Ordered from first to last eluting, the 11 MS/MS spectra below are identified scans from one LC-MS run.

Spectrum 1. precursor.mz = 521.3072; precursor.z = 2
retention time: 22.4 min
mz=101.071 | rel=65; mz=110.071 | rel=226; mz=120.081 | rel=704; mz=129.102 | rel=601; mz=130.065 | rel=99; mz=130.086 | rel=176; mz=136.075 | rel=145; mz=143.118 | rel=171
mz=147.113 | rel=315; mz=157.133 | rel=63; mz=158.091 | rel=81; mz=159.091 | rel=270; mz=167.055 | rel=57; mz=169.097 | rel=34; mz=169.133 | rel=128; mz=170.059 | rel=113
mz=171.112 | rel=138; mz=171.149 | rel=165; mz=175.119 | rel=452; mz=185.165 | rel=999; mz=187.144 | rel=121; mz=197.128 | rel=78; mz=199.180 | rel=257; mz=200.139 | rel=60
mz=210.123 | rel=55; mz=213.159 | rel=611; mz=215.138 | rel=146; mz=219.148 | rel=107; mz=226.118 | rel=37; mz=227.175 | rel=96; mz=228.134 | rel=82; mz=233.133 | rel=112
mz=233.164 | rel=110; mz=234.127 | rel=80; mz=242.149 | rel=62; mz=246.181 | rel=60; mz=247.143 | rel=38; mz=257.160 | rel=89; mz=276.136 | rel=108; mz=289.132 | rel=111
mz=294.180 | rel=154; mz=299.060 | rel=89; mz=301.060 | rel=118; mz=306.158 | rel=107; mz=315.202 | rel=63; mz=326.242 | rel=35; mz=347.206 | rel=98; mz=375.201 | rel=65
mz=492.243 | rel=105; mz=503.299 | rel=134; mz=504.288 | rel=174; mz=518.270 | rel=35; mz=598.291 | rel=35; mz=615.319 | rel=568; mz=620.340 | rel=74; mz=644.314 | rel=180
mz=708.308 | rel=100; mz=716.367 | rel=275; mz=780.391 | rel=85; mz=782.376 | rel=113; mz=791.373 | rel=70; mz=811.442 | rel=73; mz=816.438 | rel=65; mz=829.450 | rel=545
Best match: LVLTPQQSR 0.85
Ion assignments: Imm-Q 101.071, y1-NH3 158.091, y1 175.119, a2 185.165, b2 213.159, b3 326.242, y4 518.270, y5-NH3 598.291, y5 615.319, y6 716.367, y7-H2O 811.442, y7 829.450

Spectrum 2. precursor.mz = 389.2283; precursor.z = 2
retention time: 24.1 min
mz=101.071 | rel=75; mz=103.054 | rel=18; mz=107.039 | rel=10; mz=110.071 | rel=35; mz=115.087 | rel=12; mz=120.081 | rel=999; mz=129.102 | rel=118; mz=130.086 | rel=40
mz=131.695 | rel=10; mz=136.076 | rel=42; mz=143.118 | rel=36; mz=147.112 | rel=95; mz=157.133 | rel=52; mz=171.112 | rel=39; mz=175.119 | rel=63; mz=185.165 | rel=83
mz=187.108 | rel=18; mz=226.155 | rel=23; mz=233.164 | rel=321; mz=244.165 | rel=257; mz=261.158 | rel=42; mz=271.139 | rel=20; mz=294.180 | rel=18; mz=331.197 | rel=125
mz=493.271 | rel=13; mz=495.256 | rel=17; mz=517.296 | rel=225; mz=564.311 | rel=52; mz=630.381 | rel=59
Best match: FLSVSPK 0.85
Ion assignments: Imm-F 120.081, y1-H2O 129.102, y1-NH3 130.086, y1 147.112, internal-SV 187.108, y2-H2O 226.155, a2 233.164, y2 244.165, b2 261.158, y3 331.197, y5 517.296, y6 630.381

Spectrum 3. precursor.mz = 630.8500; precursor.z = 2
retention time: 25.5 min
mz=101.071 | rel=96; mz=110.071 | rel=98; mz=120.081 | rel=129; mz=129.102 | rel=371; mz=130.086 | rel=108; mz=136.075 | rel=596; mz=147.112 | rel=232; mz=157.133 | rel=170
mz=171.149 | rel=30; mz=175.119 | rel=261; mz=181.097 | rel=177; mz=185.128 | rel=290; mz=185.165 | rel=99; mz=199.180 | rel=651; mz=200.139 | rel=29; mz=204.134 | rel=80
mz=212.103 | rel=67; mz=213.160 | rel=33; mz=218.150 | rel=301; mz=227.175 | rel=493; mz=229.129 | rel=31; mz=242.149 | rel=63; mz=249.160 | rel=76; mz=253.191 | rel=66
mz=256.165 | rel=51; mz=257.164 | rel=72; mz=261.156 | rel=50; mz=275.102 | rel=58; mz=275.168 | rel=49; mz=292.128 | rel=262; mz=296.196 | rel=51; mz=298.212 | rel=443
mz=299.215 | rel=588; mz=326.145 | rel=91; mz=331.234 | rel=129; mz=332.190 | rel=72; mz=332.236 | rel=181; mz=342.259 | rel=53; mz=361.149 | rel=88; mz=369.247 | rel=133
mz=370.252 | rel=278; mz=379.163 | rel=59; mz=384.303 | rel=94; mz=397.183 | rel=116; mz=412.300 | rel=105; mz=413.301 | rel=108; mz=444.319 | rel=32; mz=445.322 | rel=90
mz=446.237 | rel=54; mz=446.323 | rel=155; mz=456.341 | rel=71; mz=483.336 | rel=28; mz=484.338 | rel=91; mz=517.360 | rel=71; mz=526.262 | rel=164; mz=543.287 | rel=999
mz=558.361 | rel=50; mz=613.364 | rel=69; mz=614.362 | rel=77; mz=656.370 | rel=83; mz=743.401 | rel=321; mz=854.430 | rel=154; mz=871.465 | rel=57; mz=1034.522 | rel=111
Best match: LLYQSIPNNAK 0.99
Ion assignments: Imm-Q 101.071, y1-H2O 129.102, y1-NH3 130.086, Imm-Y 136.075, y1 147.112, a2 199.180, y2-H2O 200.139, internal-PN 212.103, y2 218.150, b2 227.175, internal-YQ 292.128, internal-PNN 326.145, y3 332.190, internal-YQS-H2O 361.149, internal-YQS 379.163, internal-PNNA 397.183, y4 446.237, y5-NH3 526.262, y5 543.287, y6 656.370, y7 743.401, y8-NH3 854.430, y8 871.465, y9 1034.522

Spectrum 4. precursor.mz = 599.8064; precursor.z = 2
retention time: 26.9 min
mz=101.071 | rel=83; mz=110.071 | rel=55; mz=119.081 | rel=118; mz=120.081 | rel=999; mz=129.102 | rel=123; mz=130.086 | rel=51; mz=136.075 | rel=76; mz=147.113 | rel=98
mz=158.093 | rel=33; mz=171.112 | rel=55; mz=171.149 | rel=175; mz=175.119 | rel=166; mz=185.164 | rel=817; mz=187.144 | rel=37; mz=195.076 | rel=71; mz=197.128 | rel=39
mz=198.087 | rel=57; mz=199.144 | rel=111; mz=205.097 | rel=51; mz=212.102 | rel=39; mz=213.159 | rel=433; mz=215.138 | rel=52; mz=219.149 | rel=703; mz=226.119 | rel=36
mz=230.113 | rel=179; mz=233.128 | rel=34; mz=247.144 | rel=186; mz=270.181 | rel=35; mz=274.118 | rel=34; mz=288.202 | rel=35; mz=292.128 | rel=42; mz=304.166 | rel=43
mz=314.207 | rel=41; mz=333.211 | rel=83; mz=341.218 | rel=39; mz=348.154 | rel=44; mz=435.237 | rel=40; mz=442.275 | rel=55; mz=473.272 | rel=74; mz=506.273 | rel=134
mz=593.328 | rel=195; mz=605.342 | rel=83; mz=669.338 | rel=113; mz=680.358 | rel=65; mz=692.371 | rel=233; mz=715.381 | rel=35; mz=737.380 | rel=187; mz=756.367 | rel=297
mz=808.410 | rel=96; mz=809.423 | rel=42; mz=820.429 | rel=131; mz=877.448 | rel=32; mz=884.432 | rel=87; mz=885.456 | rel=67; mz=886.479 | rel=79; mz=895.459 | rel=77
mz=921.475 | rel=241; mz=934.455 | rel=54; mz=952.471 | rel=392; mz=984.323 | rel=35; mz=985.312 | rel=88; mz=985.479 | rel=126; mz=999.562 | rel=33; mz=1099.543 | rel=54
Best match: VFGSAGSPYSVK 0.99
Ion assignments: Imm-F 120.081, y1-H2O 129.102, y1-NH3 130.086, Imm-Y 136.075, y1 147.113, internal-FG 205.097, a2 219.149, b2 247.144, internal-FGS-H2O 274.118, internal-FGS 292.128, b3 304.166, y3 333.211, internal-SPY 348.154, y5 593.328, y6 680.358, y7 737.380, y8 808.410, y9-H2O 877.448, y9 895.459, y10-H2O 934.455, y10 952.471, y11 1099.543

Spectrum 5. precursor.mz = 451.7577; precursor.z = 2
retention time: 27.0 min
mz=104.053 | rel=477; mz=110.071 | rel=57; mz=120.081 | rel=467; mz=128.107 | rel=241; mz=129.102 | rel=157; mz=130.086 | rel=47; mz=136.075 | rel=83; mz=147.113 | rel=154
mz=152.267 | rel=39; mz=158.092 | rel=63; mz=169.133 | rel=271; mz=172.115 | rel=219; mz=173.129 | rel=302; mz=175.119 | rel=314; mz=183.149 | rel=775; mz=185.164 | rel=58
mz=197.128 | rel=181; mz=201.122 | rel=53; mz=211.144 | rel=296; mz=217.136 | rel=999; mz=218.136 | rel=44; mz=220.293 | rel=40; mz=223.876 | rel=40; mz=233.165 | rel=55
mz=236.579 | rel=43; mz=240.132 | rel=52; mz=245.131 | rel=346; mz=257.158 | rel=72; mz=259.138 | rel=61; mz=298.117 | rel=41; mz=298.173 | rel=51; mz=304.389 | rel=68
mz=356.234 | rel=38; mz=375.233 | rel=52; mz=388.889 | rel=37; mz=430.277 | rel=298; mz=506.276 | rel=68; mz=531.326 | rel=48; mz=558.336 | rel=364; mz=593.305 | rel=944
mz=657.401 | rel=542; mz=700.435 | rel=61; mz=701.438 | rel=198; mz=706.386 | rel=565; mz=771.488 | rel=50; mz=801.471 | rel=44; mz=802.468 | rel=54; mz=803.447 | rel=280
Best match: VPLSMVTR 0.95
Ion assignments: Imm-M 104.053, y1-NH3 158.092, a2 169.133, y1 175.119, b2 197.128, y4-NH3++ 245.131, y2-NH3 259.138, internal-PLS 298.173, y3 375.233, y4 506.276, y5 593.305, y6 706.386, y7 803.447

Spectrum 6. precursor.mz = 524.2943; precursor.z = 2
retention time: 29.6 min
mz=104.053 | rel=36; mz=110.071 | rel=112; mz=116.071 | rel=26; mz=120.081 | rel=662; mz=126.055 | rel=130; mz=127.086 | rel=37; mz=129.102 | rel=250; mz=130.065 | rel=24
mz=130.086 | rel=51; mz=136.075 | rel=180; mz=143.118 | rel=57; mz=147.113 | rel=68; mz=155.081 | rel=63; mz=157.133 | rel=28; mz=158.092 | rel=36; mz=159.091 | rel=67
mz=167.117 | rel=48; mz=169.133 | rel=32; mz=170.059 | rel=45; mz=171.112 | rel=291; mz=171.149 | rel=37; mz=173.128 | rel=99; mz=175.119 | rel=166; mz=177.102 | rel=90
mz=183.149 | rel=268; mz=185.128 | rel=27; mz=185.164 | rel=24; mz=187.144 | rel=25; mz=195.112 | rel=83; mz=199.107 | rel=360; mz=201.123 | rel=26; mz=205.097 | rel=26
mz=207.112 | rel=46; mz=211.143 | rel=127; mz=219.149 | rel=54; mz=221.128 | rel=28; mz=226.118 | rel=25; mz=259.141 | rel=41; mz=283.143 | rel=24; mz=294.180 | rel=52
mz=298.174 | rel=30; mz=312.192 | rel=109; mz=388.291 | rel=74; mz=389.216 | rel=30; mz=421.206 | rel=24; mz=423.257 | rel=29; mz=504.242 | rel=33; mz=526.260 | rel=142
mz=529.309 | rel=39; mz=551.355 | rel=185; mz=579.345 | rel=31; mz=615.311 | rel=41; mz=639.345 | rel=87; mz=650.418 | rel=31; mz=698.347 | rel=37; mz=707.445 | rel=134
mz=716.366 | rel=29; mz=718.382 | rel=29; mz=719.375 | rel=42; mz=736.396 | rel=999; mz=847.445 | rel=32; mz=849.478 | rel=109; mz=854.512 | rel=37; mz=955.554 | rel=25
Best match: TPIPLSYTR 0.90
Ion assignments: Imm-Y 136.075, y1-NH3 158.092, a2 171.112, internal-LS-CO 173.128, y1 175.119, internal-PI-CO 183.149, b2 199.107, internal-LS 201.123, internal-PI 211.143, y2-NH3 259.141, b3-H2O 294.180, internal-PLS 298.174, b3 312.192, y4 526.260, y5 639.345, y6-H2O 718.382, y6-NH3 719.375, y6 736.396, y7 849.478

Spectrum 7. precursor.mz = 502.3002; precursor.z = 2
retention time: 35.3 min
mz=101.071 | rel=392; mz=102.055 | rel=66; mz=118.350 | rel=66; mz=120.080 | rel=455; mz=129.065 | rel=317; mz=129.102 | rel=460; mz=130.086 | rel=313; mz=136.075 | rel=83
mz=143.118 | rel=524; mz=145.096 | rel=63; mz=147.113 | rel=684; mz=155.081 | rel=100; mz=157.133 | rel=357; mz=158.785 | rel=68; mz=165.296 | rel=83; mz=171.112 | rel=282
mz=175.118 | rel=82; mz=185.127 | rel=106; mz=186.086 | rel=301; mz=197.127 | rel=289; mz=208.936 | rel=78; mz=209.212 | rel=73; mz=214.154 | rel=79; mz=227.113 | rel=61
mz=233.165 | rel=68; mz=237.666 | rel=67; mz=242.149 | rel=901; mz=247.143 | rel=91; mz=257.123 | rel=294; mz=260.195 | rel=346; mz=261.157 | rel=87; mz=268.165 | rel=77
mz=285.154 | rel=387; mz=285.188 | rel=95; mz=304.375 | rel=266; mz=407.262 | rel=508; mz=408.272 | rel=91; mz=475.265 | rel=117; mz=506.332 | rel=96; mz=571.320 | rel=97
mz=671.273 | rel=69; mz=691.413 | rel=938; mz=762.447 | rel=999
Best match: AGLAGQVFLK 0.95
Ion assignments: a2 101.071, Imm-F 120.080, b2 129.065, y1-H2O 129.102, y1-NH3 130.086, internal-GL-CO 143.118, y1 147.113, internal-LA-CO 157.133, internal-GL 171.112, internal-LA 185.127, internal-GQ 186.086, a3 214.154, internal-FL-CO 233.165, b3 242.149, internal-VF 247.143, internal-AGQ 257.123, y2 260.195, internal-FL 261.157, internal-GQV 285.154, y3 407.262, y4 506.332, y6 691.413, y7 762.447

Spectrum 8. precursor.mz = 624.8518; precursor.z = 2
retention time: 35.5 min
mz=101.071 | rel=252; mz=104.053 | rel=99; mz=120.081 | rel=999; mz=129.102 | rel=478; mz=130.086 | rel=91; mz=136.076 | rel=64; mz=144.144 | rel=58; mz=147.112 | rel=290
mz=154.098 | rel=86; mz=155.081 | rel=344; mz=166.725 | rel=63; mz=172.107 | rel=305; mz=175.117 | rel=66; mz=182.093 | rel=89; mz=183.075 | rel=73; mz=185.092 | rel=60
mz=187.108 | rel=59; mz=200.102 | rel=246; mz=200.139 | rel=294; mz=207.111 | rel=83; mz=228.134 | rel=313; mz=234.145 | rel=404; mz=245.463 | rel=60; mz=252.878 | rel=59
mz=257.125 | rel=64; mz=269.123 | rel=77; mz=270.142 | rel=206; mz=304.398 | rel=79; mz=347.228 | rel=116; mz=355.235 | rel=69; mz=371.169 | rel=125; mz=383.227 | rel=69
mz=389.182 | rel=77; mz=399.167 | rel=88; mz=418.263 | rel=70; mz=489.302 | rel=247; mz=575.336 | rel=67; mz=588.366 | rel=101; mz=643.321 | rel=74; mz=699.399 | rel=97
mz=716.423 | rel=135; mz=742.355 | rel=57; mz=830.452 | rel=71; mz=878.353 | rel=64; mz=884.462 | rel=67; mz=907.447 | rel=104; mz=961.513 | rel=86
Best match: QASFVQVAALSK 0.99
Ion assignments: a1 101.071, Imm-F 120.081, y1-H2O 129.102, y1-NH3 130.086, y1 147.112, a2 172.107, b2-H2O 182.093, b2-NH3 183.075, b2 200.102, internal-VQ-CO 200.139, internal-VQ 228.134, y2 234.145, b3-H2O 269.123, y3 347.228, internal-VAAL 355.235, y4 418.263, y5 489.302, y6 588.366, b6-H2O 643.321, y7-NH3 699.399, y7 716.423, b9-H2O 884.462

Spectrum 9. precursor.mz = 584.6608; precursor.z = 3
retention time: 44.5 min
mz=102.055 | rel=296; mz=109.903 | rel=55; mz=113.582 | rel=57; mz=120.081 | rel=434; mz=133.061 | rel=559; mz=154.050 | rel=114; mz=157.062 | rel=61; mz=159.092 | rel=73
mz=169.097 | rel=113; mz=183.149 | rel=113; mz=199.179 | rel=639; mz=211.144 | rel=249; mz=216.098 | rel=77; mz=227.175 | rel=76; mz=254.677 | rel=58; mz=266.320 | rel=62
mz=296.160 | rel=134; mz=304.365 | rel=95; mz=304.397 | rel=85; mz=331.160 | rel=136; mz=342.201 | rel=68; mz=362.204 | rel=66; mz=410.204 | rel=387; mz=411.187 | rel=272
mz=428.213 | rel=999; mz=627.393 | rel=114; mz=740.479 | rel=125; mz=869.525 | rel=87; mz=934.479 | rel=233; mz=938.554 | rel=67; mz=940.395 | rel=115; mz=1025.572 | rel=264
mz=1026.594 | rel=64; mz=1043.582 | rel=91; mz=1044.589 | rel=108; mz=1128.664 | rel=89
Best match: FLRPLLESSIPAPPTN 0.90
Ion assignments: Imm-E 102.055, Imm-F 120.081, y1 133.061, internal-PA 169.097, internal-PL-CO 183.149, internal-LL-CO 199.179, internal-PL 211.144, y2-H2O 216.098, internal-LL 227.175, internal-PPT 296.160, y3 331.160, y4-H2O 410.204, y4-NH3 411.187, y4 428.213, b5 627.393, b6 740.479, b7 869.525, b8-H2O 938.554, b9-H2O 1025.572, b9 1043.582, b9 isotope 1044.589

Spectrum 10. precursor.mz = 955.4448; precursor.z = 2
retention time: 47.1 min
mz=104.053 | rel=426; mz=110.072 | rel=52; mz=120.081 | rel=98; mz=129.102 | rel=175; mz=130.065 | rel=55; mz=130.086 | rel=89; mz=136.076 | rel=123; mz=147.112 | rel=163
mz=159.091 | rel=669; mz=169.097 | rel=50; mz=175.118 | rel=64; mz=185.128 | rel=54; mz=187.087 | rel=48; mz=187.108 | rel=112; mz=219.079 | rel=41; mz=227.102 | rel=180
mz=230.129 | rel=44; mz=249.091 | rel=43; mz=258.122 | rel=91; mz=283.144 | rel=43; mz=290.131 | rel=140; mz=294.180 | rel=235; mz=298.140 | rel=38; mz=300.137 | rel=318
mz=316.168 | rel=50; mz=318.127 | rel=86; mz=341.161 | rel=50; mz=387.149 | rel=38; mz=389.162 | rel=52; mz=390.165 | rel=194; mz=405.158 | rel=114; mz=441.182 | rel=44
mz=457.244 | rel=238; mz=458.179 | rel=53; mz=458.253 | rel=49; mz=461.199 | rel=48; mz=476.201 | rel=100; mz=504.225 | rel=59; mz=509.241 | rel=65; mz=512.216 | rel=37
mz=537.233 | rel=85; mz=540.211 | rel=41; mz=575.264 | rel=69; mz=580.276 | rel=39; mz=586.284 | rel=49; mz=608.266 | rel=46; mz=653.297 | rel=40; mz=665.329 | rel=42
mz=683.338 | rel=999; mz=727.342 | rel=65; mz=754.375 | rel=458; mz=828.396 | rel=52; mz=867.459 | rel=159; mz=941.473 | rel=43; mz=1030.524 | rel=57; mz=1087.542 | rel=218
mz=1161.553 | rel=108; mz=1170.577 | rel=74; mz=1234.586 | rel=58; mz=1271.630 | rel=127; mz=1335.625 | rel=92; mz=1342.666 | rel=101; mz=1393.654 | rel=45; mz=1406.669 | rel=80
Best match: VAM[Oxidation]WATMGYISPEYFK 0.95
Ion assignments: Imm-M 104.053, Imm-F 120.081, y1-H2O 129.102, y1-NH3 130.086, Imm-Y 136.076, y1 147.112, Imm-W 159.091, internal-AM[Oxidation] 219.079, internal-PE 227.102, internal-WA-CO 230.129, internal-WA 258.122, y2 294.180, b3-H2O 300.137, internal-PEY 390.165, internal-AM[Oxidation]W 405.158, y3 457.244, b4 504.225, internal-PEYF 537.233, b5 575.264, y4 586.284, y5-H2O 665.329, y5 683.338, y10 1234.586, y11 1335.625, y12 1406.669

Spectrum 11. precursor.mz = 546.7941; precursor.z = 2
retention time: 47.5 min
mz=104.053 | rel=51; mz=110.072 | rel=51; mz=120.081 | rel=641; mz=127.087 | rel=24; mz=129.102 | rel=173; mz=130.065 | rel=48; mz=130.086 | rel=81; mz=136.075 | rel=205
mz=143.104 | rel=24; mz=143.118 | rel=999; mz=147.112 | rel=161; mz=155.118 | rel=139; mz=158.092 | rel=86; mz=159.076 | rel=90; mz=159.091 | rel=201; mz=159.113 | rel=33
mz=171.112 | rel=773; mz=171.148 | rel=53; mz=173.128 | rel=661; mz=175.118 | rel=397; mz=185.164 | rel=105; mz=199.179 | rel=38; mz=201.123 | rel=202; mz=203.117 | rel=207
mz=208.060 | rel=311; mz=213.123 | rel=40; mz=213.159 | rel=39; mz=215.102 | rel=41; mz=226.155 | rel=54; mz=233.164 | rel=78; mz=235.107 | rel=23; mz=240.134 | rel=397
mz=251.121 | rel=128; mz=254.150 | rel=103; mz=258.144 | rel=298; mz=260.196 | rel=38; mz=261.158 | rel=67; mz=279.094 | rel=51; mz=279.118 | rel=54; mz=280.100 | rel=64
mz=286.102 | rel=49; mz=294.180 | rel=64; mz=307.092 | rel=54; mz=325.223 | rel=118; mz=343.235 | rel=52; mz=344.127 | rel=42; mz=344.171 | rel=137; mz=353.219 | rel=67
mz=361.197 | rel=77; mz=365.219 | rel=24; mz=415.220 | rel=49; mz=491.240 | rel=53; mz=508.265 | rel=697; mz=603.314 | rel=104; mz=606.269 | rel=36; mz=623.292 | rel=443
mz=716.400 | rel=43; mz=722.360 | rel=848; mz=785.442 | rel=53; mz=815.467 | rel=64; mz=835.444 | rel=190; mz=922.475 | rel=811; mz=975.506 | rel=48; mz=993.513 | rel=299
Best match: VASIVDFWR 0.99
Ion assignments: Imm-F 120.081, a2 143.118, y1-NH3 158.092, internal-AS 159.076, Imm-W 159.091, b2 171.112, internal-SI-CO 173.128, y1 175.118, internal-IV-CO 185.164, internal-SI 201.123, internal-IV 213.159, internal-VD 215.102, b3-H2O 240.134, b3 258.144, y2-NH3 344.171, b4-H2O 353.219, y2 361.197, internal-SIVD 415.220, y3-NH3 491.240, y3 508.265, y4-NH3 606.269, y4 623.292, y5 722.360, y6 835.444, y7 922.475, y8-H2O 975.506, y8 993.513

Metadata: The material is from Prorocentrum donghaiense. Recorded for this sample: material: cells (field phytoplankton); setting: coastal sea, dinoflagellate bloom area; extract: tryptic peptides, high-pH reversed-phase fraction. Digestion of the proteins employed trypsin. Acquisition details: instrument Q Exactive HF, fragmentation HCD.